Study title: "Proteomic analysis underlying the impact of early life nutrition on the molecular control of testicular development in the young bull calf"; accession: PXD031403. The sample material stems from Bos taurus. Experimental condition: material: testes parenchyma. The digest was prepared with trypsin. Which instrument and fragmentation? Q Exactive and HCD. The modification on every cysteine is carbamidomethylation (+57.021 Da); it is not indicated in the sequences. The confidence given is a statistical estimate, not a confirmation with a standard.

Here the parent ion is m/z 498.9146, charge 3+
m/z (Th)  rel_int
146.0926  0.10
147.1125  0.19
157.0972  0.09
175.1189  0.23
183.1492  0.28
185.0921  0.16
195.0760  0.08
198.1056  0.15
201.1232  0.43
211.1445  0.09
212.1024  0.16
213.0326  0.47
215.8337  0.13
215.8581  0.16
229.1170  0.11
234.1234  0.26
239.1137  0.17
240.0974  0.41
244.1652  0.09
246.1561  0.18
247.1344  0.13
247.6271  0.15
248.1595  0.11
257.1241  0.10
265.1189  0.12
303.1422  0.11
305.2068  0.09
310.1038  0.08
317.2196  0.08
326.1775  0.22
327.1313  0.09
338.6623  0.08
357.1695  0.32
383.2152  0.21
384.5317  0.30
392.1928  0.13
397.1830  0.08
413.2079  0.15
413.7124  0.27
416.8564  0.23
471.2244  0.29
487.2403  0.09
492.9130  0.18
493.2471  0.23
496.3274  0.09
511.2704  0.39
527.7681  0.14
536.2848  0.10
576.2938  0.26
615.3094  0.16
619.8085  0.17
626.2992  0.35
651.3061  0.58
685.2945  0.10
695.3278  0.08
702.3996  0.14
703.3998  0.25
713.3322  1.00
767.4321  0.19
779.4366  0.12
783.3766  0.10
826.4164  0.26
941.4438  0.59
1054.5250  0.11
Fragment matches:
  175.1189 y1 +R
  246.1561 y2 +A
  383.2152 y3 +H
  511.2704 y4 +Q
  626.2992 y5 +D
  713.3322 y6 +S
  357.1695 y6++
  826.4164 y7 +I
  413.7124 y7++
  941.4438 y8 +D
  471.2244 y8++
  1054.5250 y9 +I
  527.7681 y9++
  576.2938 y10++ +P
  384.5317 y10+++
  619.8085 y11++ +S
  257.1241 b2 +QQ
  247.6271 y4-NH3++
  695.3278 y6-H2O
  239.1137 b2-H2O
  240.0974 b2-NH3
  327.1313 b3-NH3
  536.2848 b5-H2O
  651.3061 b6-H2O
  492.9130 precursor-H2O+++
  157.0972 int. SP-CO
  183.1492 int. PI-CO
  185.0921 int. SP
  201.1232 int. IS
  211.1445 int. PI
  229.1170 int. ID
  493.2471 precursor-H2O+++ M+1
ID: QQSPIDISDQHAR
Probability: 99%
Other candidates: n/a
Modifications: none
Formula: C61H99N21O23
Precursor error: -0.2 ppm
Bonds covered: 11 of 12
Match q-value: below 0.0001